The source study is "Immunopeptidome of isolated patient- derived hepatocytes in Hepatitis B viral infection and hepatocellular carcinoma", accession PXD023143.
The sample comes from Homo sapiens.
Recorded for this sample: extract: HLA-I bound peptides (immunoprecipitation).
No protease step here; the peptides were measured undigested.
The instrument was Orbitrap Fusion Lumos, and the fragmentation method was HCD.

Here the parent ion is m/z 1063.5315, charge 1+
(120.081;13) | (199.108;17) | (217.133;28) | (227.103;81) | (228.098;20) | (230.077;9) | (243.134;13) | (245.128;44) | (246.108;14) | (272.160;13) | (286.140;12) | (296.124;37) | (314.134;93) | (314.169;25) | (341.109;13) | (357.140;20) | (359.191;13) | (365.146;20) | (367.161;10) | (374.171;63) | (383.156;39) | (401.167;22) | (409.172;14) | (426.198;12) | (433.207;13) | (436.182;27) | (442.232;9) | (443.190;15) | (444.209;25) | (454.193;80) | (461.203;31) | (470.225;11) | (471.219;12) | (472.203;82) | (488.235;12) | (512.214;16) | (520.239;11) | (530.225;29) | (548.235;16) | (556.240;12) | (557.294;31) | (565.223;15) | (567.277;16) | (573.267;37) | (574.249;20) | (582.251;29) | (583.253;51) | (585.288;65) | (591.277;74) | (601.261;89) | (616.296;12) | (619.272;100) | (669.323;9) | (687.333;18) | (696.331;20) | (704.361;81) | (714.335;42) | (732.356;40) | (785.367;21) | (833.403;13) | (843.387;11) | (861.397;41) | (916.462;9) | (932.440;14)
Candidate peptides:
* FPESSAIEAL - very strong, 99%
Formula: C48H74N10O17 | Backbone bonds with an ion: 9 of 9 | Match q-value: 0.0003 | Protein match: Protein SON (SON, P18583) | Species: Homo sapiens | Order not fixed by the main ion series: none
Fragment assignments:
ion	m/z
y9+	916.462
b2+ +FP	245.128
b3+ +E	374.171
b4+ +S	461.203
b5+ +S	548.235
b6+ +A	619.272
b7+ +I	732.356
b8+ +E	861.397
b9+ +A	932.440
y3-H2O+	314.169
b5-H2O+	530.225
b6-H2O+	601.261
b8-H2O+	843.387
a2+	217.133
a4+	433.207
a5+	520.239
a6+	591.277
a7+	704.361
a8+	833.403
int SSA-H2O	228.098
int SSA	246.108
int SAI	272.160
int PES-H2O	296.124
int PES	314.134
int SSAI	359.191
int PESS	401.167
int PESSA	472.203
int PESSAI	585.288
immonium F	120.081